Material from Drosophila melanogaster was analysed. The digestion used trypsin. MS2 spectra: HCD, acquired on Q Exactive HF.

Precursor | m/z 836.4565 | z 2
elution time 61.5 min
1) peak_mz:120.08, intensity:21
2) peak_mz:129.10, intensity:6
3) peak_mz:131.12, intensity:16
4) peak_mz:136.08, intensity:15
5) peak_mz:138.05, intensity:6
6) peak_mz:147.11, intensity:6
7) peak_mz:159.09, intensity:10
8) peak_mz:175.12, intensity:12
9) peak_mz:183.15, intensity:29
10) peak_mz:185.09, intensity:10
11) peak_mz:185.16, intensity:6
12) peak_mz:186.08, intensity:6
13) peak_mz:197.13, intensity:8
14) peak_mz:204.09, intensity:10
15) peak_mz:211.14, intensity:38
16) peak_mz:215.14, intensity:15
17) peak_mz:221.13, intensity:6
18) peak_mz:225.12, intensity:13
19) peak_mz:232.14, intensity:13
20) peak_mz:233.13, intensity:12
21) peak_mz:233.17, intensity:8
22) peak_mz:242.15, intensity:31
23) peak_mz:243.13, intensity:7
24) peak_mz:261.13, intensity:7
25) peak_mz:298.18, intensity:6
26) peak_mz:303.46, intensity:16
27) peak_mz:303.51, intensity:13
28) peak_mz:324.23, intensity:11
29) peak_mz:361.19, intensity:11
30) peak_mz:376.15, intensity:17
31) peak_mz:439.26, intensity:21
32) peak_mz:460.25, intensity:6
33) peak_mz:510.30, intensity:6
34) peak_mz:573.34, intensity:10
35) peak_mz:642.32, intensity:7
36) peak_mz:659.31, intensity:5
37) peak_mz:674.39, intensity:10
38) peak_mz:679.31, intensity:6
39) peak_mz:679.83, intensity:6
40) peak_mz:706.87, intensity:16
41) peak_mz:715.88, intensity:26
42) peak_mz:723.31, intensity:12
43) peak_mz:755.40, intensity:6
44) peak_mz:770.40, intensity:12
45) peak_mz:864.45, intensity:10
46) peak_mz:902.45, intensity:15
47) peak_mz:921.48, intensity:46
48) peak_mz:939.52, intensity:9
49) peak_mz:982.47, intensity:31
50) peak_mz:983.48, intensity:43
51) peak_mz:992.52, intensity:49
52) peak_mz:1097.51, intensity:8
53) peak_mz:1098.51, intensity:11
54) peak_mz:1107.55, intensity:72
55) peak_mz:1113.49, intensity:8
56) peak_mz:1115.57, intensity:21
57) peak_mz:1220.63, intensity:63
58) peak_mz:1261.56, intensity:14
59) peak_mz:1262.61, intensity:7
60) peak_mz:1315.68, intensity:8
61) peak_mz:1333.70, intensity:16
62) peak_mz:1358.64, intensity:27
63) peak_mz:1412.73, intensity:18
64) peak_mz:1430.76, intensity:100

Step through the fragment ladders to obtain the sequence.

For precursor m/z 836.4565 and charge 2+: neutral mass 1670.898 Da.

The y series goes from the C-terminus, and its starting value is water plus a proton (19.018):
y1 175.12: +156.10 = R
y2 232.14: +57.02 = G
y3 361.19: +129.05 = E
y4 460.25: +99.06 = V
y5 573.34: +113.09 = L/I
y6 674.39: +101.05 = T
y7 864.45: +190.06 = W(+3.99)
y8 921.48: +57.03 = G
y9 992.52: +71.04 = A
y10 1107.55: +115.03 = D
y11 1220.63: +113.08 = L/I
y12 1333.70: +113.07 = L/I
y13 1430.76: +97.06 = P
The whole peptide (MH+) lies 241.15 above the last y ion, matching perhaps L/I + Q (order unknown)

So far the sequence reads (241.15 Da)PLLDAGW(+3.99)TLVEGR, with masses in place of the unread parts. Read L as L or I.

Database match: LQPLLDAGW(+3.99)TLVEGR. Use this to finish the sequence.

- LQ: calculated 241.143, observed 241.15
Calculated mass 1670.899 Da; observed 1670.898 Da.

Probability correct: 0.90
Ions assigned: y1 at 175.12 | y2 at 232.14 | y3 at 361.19 | y4 at 460.25 | y5 at 573.34 | y6 at 674.39 | y7 at 864.45 | y8 at 921.48 | y9 at 992.52 | y10 at 1107.55 | y11 at 1220.63 | y12 at 1333.70 | y13 at 1430.76 | y13 2+ at 715.88 | b2 at 242.15 | y12-H2O at 1315.68 | y13-H2O 2+ at 706.87 | b2-NH3 at 225.12 | PL-CO internal at 183.15 | TL-H2O internal at 197.13 | PL internal at 211.14 | TL internal at 215.14 | PLL internal at 324.23 | PLLD internal at 439.26 | imm W at 159.09